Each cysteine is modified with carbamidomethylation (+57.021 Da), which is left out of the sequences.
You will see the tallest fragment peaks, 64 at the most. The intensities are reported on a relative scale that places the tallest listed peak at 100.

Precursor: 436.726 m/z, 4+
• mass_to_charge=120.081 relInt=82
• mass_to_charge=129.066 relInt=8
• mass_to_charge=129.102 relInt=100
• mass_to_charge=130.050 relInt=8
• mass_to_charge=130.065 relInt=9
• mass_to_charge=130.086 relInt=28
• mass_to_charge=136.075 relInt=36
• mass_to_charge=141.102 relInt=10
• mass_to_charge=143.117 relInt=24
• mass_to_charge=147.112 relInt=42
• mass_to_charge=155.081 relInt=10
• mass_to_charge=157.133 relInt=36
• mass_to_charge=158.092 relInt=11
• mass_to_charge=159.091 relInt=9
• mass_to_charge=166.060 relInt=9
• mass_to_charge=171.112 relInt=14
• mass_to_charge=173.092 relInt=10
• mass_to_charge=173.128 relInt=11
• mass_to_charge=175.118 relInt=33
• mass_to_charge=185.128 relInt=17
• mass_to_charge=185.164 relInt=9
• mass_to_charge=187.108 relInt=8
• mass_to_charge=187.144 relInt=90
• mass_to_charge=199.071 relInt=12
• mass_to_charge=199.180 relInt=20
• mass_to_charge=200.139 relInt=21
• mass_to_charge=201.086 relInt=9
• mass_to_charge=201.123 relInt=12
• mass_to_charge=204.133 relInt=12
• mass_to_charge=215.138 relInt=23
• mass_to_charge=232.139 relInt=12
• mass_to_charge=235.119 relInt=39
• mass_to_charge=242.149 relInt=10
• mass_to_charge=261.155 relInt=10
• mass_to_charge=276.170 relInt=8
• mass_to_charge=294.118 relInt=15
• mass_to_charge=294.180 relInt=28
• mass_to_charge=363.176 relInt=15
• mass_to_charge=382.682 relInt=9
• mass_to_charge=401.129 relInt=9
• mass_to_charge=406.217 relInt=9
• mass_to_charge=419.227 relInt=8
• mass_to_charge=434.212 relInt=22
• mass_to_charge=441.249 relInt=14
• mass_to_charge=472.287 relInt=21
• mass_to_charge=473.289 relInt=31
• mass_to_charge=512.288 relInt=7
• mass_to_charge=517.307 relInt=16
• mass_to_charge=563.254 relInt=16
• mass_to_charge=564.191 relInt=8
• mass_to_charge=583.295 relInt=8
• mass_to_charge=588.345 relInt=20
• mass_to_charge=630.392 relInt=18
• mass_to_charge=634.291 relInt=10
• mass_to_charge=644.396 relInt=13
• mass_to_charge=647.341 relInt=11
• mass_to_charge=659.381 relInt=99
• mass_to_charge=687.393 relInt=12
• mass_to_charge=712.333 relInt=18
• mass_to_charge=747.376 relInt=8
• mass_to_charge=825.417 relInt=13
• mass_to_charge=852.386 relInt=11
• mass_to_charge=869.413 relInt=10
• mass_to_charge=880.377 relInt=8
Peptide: PHAGAEALKGEGNAFFK
Confidence in the match: high
Molecular formula: C79H118N22O23
Calculated monoisotopic mass: 1742.8740 Da
Protein match: Uncharacterized protein (PTTT1_LOCUS17549, A0A8J9X3T6)
Protein's organism: Phaeodactylum tricornutum
Observed mass: 1742.875 Da
Residues whose order the peaks leave open: P1-H2, A3-G4, G10-N13
Fragment annotation: y1+ at 147.11, y2+ at 294.18, y3+ at 441.25, y4+ at 512.29, y8+ at 869.41, b2+ at 235.12, b4+ at 363.18, b5+ at 434.21, b6+ at 563.25, b7+ at 634.29, b8+ at 747.38, y1-H2O+ at 129.10, y1-NH3+ at 130.09, y2-H2O+ at 276.17, y8-NH3+ at 852.39, a5+ at 406.22, imm. F at 120.08

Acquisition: The sample analysed here came from Phaeodactylum tricornutum. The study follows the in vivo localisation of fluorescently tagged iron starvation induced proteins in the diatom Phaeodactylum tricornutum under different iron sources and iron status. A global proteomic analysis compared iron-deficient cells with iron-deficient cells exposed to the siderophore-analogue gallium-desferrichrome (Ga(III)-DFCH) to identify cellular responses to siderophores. Digested with trypsin. Analysis was carried out on Q Exactive Plus.